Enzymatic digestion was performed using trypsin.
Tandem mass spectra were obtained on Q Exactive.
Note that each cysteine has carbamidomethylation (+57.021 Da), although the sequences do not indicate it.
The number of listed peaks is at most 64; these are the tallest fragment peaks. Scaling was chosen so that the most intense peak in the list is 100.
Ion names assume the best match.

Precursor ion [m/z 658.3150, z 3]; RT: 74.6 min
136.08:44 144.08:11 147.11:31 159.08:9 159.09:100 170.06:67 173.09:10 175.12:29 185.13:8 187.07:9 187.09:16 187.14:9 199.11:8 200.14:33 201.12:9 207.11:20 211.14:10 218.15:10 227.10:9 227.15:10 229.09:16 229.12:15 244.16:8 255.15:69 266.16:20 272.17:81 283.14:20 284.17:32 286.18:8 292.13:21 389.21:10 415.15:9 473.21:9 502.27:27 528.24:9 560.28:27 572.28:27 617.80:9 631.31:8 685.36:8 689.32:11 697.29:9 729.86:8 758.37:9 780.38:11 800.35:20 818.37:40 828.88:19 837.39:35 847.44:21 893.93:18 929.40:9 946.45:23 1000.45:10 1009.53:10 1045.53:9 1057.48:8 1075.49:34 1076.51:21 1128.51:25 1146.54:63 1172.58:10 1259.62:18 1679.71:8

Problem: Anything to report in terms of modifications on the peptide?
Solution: No, there is none to report.

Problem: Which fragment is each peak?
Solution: y1 (147.11) | y2 (284.17) | y3^2 (207.11) | y4 (560.28) | y5 (689.32) | y6 (818.37) | y7 (946.45) | y8 (1075.49) | y9 (1146.54) | y10 (1259.62) | y14^2 (837.39) | y15^2 (893.93) | y2-18 (266.16) | y6-18 (800.35) | y8-18 (1057.48) | y14-17^2 (828.88) | b6-17 (697.29) | a2 (272.17) | internal DA-28 (159.08) | internal LA (185.13) | internal DA (187.07) | internal LD-28 (201.12) | internal NN (229.09) | internal LD (229.12) | internal DANN (415.15) | W immonium (159.09)

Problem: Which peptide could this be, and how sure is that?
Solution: WLDANNLAEKEEFEHK
ID confidence: confident, 99%
Could also be: none

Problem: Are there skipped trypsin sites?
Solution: Yes, 1: after K10.

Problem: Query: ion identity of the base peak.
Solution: What appears at m/z 159.09 is W immonium, namely the immonium ion of tryptophan.

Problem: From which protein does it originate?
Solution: HSPA1s (MEDL_58909, A0A8S3UNB4), residues 750 to 765; the same sequence is also encoded elsewhere (other genes: 1).

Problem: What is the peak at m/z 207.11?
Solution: The peak at m/z 207.11 comes from y3^2, that is, the last 3 residues (EHK), charge 2+.